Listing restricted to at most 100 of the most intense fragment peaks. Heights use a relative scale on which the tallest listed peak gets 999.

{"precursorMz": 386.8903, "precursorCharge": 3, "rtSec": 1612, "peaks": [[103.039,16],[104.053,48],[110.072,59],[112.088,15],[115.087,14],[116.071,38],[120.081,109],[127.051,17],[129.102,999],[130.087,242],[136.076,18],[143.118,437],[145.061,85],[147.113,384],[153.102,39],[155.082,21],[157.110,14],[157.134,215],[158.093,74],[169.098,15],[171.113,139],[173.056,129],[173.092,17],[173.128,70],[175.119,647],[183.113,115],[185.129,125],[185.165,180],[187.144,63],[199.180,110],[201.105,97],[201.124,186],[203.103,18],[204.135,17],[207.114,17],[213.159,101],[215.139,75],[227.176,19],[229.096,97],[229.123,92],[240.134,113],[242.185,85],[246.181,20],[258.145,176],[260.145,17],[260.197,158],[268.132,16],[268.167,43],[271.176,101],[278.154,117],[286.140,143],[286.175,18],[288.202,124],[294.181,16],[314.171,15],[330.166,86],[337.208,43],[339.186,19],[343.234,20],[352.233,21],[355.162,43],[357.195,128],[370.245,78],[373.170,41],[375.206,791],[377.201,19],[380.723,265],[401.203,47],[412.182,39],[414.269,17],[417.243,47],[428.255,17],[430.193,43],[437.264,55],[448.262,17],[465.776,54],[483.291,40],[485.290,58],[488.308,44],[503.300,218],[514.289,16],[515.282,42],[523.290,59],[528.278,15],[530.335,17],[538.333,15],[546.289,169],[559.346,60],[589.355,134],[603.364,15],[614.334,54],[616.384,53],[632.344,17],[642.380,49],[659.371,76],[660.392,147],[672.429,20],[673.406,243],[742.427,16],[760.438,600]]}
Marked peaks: 147.11 = y1 +K, 278.15 = y2 +M, 375.21 = y3 +P, 503.30 = y4 +K, 616.38 = y5 +I, 673.41 = y6 +G, 337.21 = y6++, 760.44 = y7 +S, 380.72 = y7++, 437.26 = y8++ +L, 465.78 = y9++ +G, 523.29 = y10++ +D, 286.14 = b3 +IDG, 129.10 = y1-H2O, 130.09 = y1-NH3, 260.15 = y2-H2O, 357.20 = y3-H2O, 485.29 = y4-H2O, 742.43 = y7-H2O, 514.29 = y10-H2O++, 268.13 = b3-H2O, 201.12 = a2, 258.15 = a3, 373.17 = DGLS internal, 104.05 = imm(M)
Match: IDGLSGIKPMK (0.99)
Modifications: none; Chemical formula: C51H91N13O15S; Theoretical neutral mass: 1157.6478 Da; Cleavages seen: 10 of 10; Stretches of unproven order: none

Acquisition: Digestion: trypsin. Acquisition was done on Q Exactive.